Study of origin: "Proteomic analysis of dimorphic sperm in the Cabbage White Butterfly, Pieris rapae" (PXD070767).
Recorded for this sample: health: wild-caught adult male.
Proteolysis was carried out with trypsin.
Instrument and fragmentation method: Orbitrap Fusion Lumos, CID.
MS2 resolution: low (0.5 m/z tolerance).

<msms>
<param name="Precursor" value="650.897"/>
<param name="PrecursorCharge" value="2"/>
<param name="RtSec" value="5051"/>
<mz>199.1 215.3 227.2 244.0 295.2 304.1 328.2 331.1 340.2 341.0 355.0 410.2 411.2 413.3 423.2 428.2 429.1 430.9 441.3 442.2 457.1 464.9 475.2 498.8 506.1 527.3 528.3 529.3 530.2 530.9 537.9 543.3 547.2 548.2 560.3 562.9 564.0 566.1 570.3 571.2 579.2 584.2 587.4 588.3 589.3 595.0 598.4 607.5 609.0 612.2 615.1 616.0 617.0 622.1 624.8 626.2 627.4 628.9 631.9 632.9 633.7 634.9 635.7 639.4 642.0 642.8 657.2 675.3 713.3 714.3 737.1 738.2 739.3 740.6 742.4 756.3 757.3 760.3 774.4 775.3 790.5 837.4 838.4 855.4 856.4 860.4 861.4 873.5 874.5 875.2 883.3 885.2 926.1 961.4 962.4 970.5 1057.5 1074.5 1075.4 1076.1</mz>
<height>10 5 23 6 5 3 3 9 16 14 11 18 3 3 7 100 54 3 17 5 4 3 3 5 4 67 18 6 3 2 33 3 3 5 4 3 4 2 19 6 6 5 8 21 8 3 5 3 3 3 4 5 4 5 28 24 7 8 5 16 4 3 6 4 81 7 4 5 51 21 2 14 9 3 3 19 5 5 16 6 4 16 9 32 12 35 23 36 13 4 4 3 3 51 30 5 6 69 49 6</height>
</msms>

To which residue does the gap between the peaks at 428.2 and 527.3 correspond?
gap=99.1; residue=valine (V); residue mass=99.1

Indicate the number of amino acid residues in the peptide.
It has 12 residues.

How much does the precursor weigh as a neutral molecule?
A neutral mass of 1299.779 Da follows from (m/z − 1.00728) × 2.

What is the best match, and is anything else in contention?
IILTFSVVPSPK, 99%

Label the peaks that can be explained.
428.2 → y4
642.0 → precursor-H2O²⁺
1074.5 → y10
527.3 → y5
713.3 → y7
961.4 → y9
1075.4 → y10 iso1
873.5 → b8
860.4 → y8
537.9 → y10²⁺
962.4 → y9 iso1
626.2 → y6
861.4 → y8 iso1
227.2 → b2
588.3 → b5
714.3 → y7 iso1
756.3 → b7-H2O
570.3 → b5-H2O
528.3 → y5 iso1
410.2 → y4-H2O
441.3 → b4
340.2 → b3
774.4 → b7
874.5 → b8 iso1
199.1 → a2
331.1 → y3
589.3 → b5 iso1
423.2 → b4-H2O
627.4 → y6 iso1
571.2 → b5-H2O iso1
775.3 → b7 iso1
757.3 → b7-H2O iso1
442.2 → b4 iso1
970.5 → b9
675.3 → b6
560.3 → a5
413.3 → a4

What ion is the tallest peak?
The ion y4 gives the peak at m/z 428.2; it corresponds to the last 4 residues (PSPK), charge 1+.